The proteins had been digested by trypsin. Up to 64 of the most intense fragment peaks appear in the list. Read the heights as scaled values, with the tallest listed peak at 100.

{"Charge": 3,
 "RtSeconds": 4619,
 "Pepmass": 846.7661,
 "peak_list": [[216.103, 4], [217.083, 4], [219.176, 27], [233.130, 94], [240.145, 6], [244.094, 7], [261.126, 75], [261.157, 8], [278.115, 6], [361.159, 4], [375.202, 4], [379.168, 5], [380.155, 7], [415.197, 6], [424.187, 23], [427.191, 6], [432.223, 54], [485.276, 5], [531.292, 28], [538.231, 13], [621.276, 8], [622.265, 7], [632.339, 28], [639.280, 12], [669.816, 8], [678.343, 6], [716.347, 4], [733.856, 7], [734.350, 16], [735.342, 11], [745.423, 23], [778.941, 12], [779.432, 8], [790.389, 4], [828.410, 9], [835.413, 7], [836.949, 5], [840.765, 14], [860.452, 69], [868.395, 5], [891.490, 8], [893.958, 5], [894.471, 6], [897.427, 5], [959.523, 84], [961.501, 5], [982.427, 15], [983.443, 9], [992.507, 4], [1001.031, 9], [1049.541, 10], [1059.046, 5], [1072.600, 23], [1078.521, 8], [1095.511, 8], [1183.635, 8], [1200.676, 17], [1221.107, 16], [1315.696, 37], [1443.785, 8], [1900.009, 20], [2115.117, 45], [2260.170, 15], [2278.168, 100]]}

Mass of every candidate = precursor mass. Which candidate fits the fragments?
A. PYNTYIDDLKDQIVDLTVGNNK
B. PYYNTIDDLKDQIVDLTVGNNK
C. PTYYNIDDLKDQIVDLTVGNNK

B (PYYNTIDDLKDQIVDLTVGNNK).

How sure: very strong, 99%
Fragment assignments:
| m/z | ion |
|---|---|
| 261.157 | y2 |
| 375.202 | y3 |
| 432.223 | y4 |
| 531.292 | y5 |
| 632.339 | y6 |
| 745.423 | y7 |
| 860.452 | y8 |
| 959.523 | y9 |
| 1072.600 | y10 |
| 1200.676 | y11 |
| 1315.696 | y12 |
| 1443.785 | y13 |
| 778.941 | y14^2+ |
| 893.958 | y16^2+ |
| 1900.009 | y17 |
| 1001.031 | y18^2+ |
| 2115.117 | y19 |
| 1221.107 | y21^2+ |
| 261.126 | b2 |
| 424.187 | b3 |
| 538.231 | b4 |
| 639.280 | b5 |
| 982.427 | b8 |
| 1095.511 | b9 |
| 669.816 | b11^2+ |
| 733.856 | b12^2+ |
| 790.389 | b13^2+ |
| 897.427 | b15^2+ |
| 2278.168 | b20 |
| 415.197 | y4-NH3 |
| 1183.635 | y11-NH3 |
| 992.507 | y18-NH3^2+ |
| 1049.541 | y19-NH3^2+ |
| 2260.170 | y20-H2O |
| 621.276 | b5-H2O |
| 734.350 | b6-H2O |
| 735.342 | b6-NH3 |
| 233.130 | a2 |
| 840.765 | precursor-H2O^3+ |
| 244.094 | internal DQ |
| 278.115 | internal YN |
| 485.276 | internal LKDQ |